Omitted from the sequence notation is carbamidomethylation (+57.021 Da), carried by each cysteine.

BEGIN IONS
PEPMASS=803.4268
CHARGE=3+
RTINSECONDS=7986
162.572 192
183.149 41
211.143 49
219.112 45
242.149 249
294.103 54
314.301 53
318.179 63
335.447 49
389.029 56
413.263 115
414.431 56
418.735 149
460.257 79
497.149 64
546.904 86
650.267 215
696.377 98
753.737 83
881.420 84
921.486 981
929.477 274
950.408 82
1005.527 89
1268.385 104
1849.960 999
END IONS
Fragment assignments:
- 696.377: y6
- 921.486: y8 +PQ
- 1849.960: y16
- 242.149: b2 +IQ
- 460.257: b4 +FA
- 183.149: internal PL-CO
- 211.143: internal PL
- 219.112: internal FA
- 318.179: internal FAV
Peptide: IQFAVPLFQSQLDPQAAEHIR
How sure: 90%
Modifications: none; Molecular formula: C110H170N30O31; Bonds covered: 5 of 20; Observed mass: 2407.259 Da; Order not shown by the fragments: I1-Q2, F3-A4, P6-D13, P14-Q15, A16-R21

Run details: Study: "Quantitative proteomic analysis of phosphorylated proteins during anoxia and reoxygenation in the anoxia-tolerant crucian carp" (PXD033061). The sample material stems from Carassius carassius. The sample: material: brain; extract: phosphopeptides (TiO2 enrichment). For digestion, trypsin was used. Instrument used: Q Exactive.